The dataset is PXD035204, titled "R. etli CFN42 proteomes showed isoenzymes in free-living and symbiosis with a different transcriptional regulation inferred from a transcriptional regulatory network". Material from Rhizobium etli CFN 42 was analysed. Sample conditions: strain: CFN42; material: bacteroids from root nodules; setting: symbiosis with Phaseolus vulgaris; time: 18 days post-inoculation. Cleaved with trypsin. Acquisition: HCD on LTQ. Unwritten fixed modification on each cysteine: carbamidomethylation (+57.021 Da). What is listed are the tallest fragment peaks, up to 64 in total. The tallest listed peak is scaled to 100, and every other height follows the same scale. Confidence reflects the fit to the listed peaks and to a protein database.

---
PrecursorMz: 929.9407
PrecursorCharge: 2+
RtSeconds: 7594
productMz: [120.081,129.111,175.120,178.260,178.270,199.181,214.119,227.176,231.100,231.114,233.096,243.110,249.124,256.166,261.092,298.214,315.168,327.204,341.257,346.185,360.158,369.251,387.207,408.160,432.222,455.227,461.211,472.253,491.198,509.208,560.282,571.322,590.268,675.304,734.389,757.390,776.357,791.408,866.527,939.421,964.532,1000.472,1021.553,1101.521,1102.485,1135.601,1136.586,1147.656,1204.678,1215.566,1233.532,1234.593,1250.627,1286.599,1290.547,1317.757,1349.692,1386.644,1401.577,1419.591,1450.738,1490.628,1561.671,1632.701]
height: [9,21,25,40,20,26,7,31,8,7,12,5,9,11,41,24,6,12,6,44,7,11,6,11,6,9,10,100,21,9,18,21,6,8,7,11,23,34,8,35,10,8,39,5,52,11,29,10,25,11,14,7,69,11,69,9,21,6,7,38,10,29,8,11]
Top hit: LLAAAEGMYYTDVDGNR, high
PTMs: none
Elemental formula: C80H123N21O28S
Monoisotopic mass: 1857.8567 Da
Mass error: +5.4 ppm
Matched intensity: 43%
Bond coverage: 14 of 16
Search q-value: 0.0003
Organism: Rhizobium etli
Fragment matches:
1290.547 y11
1102.485 y9
346.185 y3
1419.591 y12
939.421 y8
227.176 b2
1490.628 y13
199.181 a2
175.120 y1
298.214 b3
776.357 y7
560.282 y5
1233.532 y10
327.204 internal LAAA
1632.701 y15
256.166 internal LAA
757.390 b8
369.251 b4
461.211 y4
1561.671 y14
675.304 y6
1401.577 y12-H2O
214.119 internal AAA
341.257 a4